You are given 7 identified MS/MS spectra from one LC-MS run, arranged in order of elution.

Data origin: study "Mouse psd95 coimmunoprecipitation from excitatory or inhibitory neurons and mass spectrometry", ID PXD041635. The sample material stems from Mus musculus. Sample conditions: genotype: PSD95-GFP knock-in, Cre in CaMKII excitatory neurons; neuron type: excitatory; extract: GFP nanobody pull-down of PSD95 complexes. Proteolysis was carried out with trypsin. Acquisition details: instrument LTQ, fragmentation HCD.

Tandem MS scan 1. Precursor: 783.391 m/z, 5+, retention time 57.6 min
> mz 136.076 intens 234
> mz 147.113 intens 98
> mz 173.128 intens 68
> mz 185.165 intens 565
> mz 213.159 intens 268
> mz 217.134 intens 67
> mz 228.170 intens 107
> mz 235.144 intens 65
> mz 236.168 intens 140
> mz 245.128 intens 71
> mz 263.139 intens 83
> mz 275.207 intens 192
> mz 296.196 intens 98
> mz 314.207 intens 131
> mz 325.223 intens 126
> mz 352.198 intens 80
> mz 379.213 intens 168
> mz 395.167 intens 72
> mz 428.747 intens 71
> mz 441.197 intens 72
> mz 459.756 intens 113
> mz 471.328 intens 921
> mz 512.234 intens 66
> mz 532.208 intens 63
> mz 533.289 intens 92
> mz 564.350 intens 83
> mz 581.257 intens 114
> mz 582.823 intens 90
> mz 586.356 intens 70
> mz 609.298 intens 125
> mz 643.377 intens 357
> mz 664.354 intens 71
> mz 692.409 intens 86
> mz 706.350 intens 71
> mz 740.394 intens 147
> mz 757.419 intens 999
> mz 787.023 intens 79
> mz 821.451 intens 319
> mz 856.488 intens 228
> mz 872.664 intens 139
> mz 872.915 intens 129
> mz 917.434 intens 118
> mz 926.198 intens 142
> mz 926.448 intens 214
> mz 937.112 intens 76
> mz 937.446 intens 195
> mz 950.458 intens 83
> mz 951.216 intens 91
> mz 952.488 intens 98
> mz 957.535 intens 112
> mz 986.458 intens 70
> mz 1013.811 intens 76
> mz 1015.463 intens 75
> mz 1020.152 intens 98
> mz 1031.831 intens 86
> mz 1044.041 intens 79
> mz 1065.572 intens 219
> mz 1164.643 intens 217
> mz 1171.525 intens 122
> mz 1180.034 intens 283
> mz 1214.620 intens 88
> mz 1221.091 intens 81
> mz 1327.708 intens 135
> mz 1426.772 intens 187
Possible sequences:
1. IVTIHQEPFVYVKPTM(+15.99)SDGTC(+57.02)KEEFTVNGDPVKK at M+3 (85%)
Calculated mass: 3908.9329 Da
Explained intensity: 70%
Cleavages seen: 18 of 33
Source protein: Glutamate receptor ionotropic, NMDA 1 (Grin1, P35438)
Peak labels: 136.076 immonium Y, 147.113 y1, 185.165 a2, 213.159 b2, 217.134 internal-PF-28, 228.170 internal-VK, 235.144 internal-VY-28, 236.168 y4(2+), 245.128 internal-PF, 263.139 internal-VY, 275.207 y2, 296.196 b3-18, 314.207 b3, 325.223 internal-VKP, 352.198 internal-TIH, 379.213 y7(2+), 395.167 internal-HQE, 428.747 y8(2+), 459.756 b8(2+), 471.328 y4, 533.289 b9(2+), 564.350 b5, 582.823 b10(2+), 586.356 y5, 643.377 y6, 664.354 b11(2+), 692.409 b6, 740.394 y7-17, 757.419 y7, 821.451 b7, 856.488 y8, 957.535 y9, 1065.572 b9, 1164.643 b10, 1327.708 b11, 1426.772 b12

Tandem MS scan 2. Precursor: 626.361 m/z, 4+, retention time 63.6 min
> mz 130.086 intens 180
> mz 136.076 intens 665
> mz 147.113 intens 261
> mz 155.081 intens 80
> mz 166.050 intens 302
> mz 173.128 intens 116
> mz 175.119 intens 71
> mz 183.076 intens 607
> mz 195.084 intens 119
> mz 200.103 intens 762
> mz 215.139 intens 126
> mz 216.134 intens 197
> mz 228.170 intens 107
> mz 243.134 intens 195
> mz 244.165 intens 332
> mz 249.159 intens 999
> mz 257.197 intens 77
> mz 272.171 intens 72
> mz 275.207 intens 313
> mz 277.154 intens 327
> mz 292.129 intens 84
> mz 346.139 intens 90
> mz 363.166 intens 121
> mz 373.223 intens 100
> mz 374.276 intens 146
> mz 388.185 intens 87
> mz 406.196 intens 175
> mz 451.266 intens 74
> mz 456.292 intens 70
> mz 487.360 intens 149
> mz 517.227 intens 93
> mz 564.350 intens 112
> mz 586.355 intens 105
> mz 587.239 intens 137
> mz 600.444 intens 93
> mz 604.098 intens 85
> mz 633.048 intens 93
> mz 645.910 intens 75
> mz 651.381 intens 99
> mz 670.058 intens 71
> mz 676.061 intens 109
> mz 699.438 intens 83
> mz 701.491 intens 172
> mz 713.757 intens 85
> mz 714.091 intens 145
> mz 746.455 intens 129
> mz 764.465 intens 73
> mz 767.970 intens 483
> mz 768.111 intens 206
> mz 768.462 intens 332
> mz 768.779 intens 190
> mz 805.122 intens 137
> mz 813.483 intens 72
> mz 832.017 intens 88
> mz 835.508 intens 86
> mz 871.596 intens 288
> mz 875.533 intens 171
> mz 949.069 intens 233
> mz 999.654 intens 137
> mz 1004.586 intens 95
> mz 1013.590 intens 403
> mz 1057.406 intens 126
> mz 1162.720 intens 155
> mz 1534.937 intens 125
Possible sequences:
1. AQYIEFSKPFKYQGLTILVKK at M+1 (99%)
Calculated mass: 2500.4094 Da
Explained intensity: 74%
Cleavages seen: 17 of 20
Source protein: Glutamate receptor ionotropic, NMDA 1 (Grin1, P35438)
Peak labels: 130.086 y1-17, 136.076 immonium Y, 147.113 y1, 183.076 b2-17, 200.103 b2, 215.139 internal-LT, 216.134 internal-SK, 228.170 internal-VK, 243.134 internal-IE, 249.159 internal-YI-28, 257.197 y2-18, 275.207 y2, 277.154 internal-YI, 292.129 internal-QY, 346.139 b3-17, 363.166 b3, 373.223 internal-KPF, 374.276 y3, 388.185 internal-YIE-18, 406.196 internal-YIE, 487.360 y4, 600.444 y5, 633.048 y16(3+), 645.910 y11(2+), 676.061 y17(3+), 701.491 y6, 713.757 y18(3+), 714.091 y18(3+) 13C, 767.970 y13(2+), 768.111 y19(3+), 832.017 y14(2+), 871.596 y8, 875.533 y15(2+), 949.069 y16(2+), 999.654 y9, 1004.586 y17-18(2+), 1013.590 y17(2+), 1162.720 y10, 1534.937 y13

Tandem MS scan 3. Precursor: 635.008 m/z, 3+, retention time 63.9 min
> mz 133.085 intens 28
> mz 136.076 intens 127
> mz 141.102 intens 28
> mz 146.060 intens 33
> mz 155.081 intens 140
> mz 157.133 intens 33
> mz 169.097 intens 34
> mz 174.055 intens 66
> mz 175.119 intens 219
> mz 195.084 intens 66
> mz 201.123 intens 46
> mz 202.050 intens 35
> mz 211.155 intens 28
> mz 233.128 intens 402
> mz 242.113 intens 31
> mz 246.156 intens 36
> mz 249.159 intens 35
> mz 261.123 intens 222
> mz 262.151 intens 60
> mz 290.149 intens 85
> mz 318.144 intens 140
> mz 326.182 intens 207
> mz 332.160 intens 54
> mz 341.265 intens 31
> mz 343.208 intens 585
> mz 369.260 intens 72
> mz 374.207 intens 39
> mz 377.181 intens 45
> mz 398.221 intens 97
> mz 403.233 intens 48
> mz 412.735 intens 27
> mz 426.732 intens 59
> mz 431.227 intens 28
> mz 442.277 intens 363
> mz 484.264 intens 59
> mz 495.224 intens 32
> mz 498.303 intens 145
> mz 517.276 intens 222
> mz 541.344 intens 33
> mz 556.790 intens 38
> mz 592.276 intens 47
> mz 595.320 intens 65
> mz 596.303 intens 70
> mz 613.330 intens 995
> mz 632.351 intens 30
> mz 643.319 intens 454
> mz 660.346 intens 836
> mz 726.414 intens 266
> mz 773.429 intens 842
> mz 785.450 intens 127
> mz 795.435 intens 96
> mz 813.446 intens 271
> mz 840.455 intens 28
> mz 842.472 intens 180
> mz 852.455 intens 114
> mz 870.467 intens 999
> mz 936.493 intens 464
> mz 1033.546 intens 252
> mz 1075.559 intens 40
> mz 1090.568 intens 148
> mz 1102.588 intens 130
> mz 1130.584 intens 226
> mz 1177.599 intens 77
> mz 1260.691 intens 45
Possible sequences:
1. RVIEDLSGPYIW(+31.99)VPAR (90%)
Calculated mass: 1901.9999 Da
Explained intensity: 94%
Cleavages seen: 13 of 15
Source protein: Disks large homolog 4 (Dlg4, Q62108)
Peak labels: 136.076 immonium Y, 141.102 internal-PA-28, 155.081 internal-GP, 169.097 internal-PA, 175.119 y1, 201.123 internal-LS, 233.128 internal-PY-28, 242.113 internal-SGP, 246.156 y2, 261.123 internal-PY, 290.149 internal-W(+31.99)V-28, 318.144 internal-W(+31.99)V, 326.182 y3-17, 332.160 internal-IW(+31.99), 341.265 a3, 343.208 y3, 369.260 b3, 374.207 internal-PYI, 398.221 b7-18(2+), 426.732 b8-18(2+), 431.227 internal-IW(+31.99)V, 442.277 y4, 484.264 b9(2+), 495.224 internal-YIW(+31.99), 498.303 b4, 517.276 y8(2+), 556.790 b10-18(2+), 592.276 internal-PYIW(+31.99), 595.320 b5-18, 596.303 b5-17, 613.330 b5, 643.319 y5-17, 660.346 y5, 726.414 b6, 773.429 y6, 785.450 a7, 795.435 b7-18, 813.446 b7, 842.472 a8, 852.455 b8-18, 870.467 b8, 936.493 y7, 1033.546 y8, 1090.568 y9, 1102.588 a10, 1130.584 b10, 1177.599 y10

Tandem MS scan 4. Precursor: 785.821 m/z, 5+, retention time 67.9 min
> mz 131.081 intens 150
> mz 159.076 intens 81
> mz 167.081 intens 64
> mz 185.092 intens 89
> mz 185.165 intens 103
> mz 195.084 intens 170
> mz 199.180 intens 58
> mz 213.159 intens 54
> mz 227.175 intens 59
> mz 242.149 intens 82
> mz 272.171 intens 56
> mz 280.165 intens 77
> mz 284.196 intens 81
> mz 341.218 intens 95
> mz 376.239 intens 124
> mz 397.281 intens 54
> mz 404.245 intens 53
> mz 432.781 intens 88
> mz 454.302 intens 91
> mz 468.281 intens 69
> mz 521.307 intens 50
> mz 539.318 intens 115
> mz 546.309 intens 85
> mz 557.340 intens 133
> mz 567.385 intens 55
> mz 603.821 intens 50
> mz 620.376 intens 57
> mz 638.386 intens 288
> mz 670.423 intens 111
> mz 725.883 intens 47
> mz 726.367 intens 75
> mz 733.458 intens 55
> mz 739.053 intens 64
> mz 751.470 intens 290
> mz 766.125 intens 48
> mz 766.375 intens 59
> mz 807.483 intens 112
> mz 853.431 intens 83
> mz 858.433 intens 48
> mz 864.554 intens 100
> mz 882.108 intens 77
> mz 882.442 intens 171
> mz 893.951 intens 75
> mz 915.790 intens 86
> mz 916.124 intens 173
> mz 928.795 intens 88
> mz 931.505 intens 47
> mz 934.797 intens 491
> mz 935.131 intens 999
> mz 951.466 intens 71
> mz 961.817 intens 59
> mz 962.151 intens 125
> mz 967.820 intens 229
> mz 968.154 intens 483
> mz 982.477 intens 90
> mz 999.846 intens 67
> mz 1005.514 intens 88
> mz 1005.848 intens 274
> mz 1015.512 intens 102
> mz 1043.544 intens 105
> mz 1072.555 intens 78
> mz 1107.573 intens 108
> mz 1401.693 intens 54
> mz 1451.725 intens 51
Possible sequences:
1. SAPSIGIAVILVGTSDEVAIKDAHEKDDFHHLSVVPR at M+2 (90%)
Calculated mass: 3922.0589 Da
Explained intensity: 62%
Cleavages seen: 17 of 36
Source protein: Glutamate receptor ionotropic, NMDA 2B (Grin2b, Q01097)
Peak labels: 131.081 a2, 159.076 b2, 242.149 internal-GIA, 272.171 y2, 284.196 internal-IGI, 341.218 internal-GIAV, 397.281 internal-IAVI, 404.245 y7(2+), 468.281 internal-PSIGI, 539.318 internal-PSIGIA, 546.309 y9(2+), 557.340 y5, 603.821 y10(2+), 670.423 y6, 807.483 y7, 858.433 y14(2+), 882.108 y23(3+), 882.442 y23(3+) 13C, 893.951 y15(2+), 915.790 y24(3+), 916.124 y24(3+) 13C, 934.797 y25(3+), 935.131 y25(3+) 13C, 951.466 y16(2+), 967.820 y26(3+), 968.154 y26(3+) 13C, 1005.514 y27(3+), 1005.848 y27(3+) 13C, 1015.512 y17(2+), 1107.573 y19(2+), 1401.693 y25(2+)

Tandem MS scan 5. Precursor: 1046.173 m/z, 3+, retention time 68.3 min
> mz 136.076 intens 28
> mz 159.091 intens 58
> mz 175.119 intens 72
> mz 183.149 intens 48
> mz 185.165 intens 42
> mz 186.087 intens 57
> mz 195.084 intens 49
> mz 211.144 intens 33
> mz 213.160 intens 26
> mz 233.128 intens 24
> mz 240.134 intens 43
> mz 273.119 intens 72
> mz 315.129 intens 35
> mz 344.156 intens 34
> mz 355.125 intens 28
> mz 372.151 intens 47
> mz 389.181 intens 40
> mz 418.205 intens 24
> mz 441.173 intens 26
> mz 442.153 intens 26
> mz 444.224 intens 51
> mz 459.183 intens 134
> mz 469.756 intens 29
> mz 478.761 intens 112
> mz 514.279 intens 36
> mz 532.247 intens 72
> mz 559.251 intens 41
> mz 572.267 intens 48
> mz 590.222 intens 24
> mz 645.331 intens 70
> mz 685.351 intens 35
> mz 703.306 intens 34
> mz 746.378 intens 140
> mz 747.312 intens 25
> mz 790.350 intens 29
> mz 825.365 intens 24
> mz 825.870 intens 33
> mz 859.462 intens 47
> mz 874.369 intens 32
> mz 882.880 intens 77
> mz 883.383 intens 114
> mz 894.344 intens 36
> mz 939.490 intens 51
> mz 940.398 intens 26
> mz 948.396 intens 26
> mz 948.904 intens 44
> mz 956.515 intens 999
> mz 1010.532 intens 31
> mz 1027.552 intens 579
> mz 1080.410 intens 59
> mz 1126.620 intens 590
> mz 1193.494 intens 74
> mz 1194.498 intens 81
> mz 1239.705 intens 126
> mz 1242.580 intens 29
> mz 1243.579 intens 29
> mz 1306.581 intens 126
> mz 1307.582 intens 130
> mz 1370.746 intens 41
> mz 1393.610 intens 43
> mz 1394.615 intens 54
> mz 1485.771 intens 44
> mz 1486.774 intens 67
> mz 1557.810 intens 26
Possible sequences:
1. KEWN(+0.98)GM(+15.99)MGELLSGQADMIVAPLTINNER at M+2 (90%)
Calculated mass: 3133.4882 Da
Explained intensity: 89%
Cleavages seen: 19 of 27
Source protein: Glutamate receptor ionotropic, NMDA 1 (Grin1, P35438)
Peak labels: 159.091 immonium W, 175.119 y1, 183.149 internal-PL-28, 185.165 internal-IV-28, 186.087 internal-GQ, 211.144 internal-PL, 213.160 internal-IV, 240.134 b2-18, 273.119 internal-SGQ, 315.129 internal-QAD, 344.156 internal-SGQA, 372.151 internal-GQAD, 418.205 y3, 444.224 b3, 469.756 y8-18(2+), 478.761 y8(2+), 514.279 y9(2+), 532.247 y4, 559.251 b4, 645.331 y5, 746.378 y6, 825.365 b15(2+), 825.870 b15(2+) 13C, 859.462 y7, 874.369 b16-17(2+), 882.880 b16(2+), 883.383 b16(2+) 13C, 894.344 b7, 939.490 y8-17, 948.396 b17(2+), 948.904 b17(2+) 13C, 956.515 y8, 1010.532 y9-17, 1027.552 y9, 1080.410 b9, 1126.620 y10, 1193.494 b10, 1194.498 b10 13C, 1239.705 y11, 1242.580 b11-64, 1243.579 b11-64 13C, 1306.581 b11, 1307.582 b11 13C, 1370.746 y12, 1393.610 b12, 1394.615 b12 13C, 1485.771 y13, 1486.774 y13 13C

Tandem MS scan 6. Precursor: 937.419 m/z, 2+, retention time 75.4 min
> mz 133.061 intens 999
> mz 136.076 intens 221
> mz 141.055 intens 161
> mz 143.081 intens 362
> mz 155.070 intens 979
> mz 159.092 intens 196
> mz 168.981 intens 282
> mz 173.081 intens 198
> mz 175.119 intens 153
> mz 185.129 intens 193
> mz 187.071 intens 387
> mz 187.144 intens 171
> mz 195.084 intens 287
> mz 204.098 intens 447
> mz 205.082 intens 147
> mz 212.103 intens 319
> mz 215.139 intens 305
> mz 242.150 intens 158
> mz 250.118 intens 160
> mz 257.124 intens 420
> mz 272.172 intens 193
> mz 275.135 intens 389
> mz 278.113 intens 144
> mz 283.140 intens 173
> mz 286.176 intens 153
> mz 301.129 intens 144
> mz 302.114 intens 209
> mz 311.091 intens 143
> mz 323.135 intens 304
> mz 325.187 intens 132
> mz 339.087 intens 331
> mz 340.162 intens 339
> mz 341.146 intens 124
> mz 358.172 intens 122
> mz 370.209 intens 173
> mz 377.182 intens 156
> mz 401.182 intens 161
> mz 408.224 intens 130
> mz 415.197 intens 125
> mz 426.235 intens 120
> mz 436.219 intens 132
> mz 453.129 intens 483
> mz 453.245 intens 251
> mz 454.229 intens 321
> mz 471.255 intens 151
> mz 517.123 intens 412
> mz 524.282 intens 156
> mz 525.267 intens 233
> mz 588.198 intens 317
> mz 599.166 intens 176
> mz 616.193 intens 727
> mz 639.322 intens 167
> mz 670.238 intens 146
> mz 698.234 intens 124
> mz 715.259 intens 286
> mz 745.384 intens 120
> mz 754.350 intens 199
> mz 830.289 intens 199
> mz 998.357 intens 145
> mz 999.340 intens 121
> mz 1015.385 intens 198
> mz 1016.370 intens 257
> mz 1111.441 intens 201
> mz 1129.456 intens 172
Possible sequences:
1. VC(+57.02)NY(+79.97)VNWIQQTIAAN (90%)
Calculated mass: 1872.8230 Da
Explained intensity: 34%
Cleavages seen: 6 of 14
Source protein: Trypsin (P00761)
Peak labels: 133.061 y1, 136.076 immonium Y, 159.092 immonium W, 187.071 y2-17, 204.098 y2, 257.124 y3-18, 275.135 y3, 286.176 internal-TIA, 340.162 internal-QQT-18, 358.172 internal-QQT, 370.209 y4-18, 471.255 y5-18, 599.166 b4-18, 698.234 b5-18, 745.384 y7, 830.289 b6, 998.357 b7-18, 999.340 b7-17, 1016.370 b7, 1111.441 b8-18, 1129.456 b8

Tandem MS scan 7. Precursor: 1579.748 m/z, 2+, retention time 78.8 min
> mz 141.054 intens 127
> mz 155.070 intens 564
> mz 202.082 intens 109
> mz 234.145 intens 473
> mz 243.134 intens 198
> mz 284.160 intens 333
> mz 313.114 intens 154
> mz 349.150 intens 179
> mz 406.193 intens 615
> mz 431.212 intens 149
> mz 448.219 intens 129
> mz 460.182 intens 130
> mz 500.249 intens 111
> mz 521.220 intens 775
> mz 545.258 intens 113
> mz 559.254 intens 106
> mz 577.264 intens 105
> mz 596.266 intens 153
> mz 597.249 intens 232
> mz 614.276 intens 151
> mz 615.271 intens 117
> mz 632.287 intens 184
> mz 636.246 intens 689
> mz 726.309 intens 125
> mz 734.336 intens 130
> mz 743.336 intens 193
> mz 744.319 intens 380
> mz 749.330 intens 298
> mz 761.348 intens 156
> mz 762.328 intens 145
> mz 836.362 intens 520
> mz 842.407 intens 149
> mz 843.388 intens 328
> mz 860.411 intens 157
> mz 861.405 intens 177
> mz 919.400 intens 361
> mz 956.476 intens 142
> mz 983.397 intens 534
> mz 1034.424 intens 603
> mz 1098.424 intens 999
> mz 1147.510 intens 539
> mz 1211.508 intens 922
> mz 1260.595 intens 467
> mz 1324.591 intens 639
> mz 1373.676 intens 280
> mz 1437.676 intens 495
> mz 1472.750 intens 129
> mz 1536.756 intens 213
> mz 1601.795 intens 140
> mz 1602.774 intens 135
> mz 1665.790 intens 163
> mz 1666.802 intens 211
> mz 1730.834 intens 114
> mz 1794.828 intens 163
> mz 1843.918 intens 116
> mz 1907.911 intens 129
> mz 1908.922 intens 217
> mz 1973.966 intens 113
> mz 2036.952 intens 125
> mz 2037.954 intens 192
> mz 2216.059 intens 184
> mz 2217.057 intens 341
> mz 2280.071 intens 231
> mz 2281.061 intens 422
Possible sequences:
1. STIENSFVGWELEEVLLLDM(+15.99)SLDDGDSK at M+1 (99%)
Calculated mass: 3156.4697 Da
Explained intensity: 81%
Cleavages seen: 20 of 27
Source protein: Glutamate receptor ionotropic, NMDA 2B (Grin2b, Q01097)
Peak labels: 202.082 internal-NS, 234.145 y2, 243.134 internal-IE, 284.160 b3-18, 349.150 internal-NSF, 406.193 y4, 431.212 b4, 448.219 internal-NSFV, 521.220 y5, 545.258 b5, 614.276 b6-18, 632.287 b6, 636.246 y6, 749.330 y7, 761.348 b7-18, 762.328 b7-17, 836.362 y8, 860.411 b8-18, 861.405 b8-17, 919.400 y9-64, 983.397 y9, 1034.424 y10-64, 1098.424 y10, 1147.510 y11-64, 1211.508 y11, 1260.595 y12-64, 1324.591 y12, 1373.676 y13-64, 1437.676 y13, 1472.750 y14-64, 1536.756 y14, 1601.795 y15-64, 1665.790 y15, 1666.802 y15 13C, 1730.834 y16-64, 1794.828 y16, 1843.918 y17-64, 1907.911 y17, 1908.922 y17 13C, 2036.952 y18, 2037.954 y18 13C, 2216.059 y20-64, 2217.057 y20-64 13C, 2280.071 y20, 2281.061 y20 13C